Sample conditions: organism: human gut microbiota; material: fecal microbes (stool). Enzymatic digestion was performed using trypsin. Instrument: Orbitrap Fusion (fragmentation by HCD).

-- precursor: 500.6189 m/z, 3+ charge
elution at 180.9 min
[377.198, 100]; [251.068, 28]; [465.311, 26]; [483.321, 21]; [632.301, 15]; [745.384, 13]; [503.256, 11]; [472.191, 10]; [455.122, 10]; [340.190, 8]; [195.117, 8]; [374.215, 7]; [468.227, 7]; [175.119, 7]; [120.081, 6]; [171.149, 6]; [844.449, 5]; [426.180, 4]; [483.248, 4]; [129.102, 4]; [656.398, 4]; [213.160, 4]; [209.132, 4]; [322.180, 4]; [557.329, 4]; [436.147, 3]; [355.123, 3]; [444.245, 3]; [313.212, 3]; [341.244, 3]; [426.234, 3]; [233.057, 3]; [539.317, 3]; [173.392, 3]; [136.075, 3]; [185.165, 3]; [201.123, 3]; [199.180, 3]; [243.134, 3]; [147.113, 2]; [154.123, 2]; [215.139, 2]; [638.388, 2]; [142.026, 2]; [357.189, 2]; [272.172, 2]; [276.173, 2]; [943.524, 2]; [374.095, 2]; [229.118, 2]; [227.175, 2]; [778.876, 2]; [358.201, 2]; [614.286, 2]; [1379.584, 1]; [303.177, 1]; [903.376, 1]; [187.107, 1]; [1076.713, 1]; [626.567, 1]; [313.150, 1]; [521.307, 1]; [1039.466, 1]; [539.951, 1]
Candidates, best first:
- SGSVLLVVLEEAQR (99%)
Modifications: none
Monoisotopic mass: 1498.8355 Da
Mass error: -0.4 ppm
Backbone bonds with an ion: 9 of 13
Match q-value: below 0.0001
Neutral mass: 1498.835 Da
Order not fixed by the main ion series: S1-L5
Fragment assignments: y1 at 175.119; y2 at 303.177; y3 at 374.215; y4 at 503.256; y5 at 632.301; y6 at 745.384; y7 at 844.449; y8 at 943.524; b5 at 444.245; b6 at 557.329; b7 at 656.398; y3-NH3 at 357.189; y5-H2O at 614.286; b4-H2O at 313.150; b5-H2O at 426.234; b6-H2O at 539.317; b7-H2O at 638.388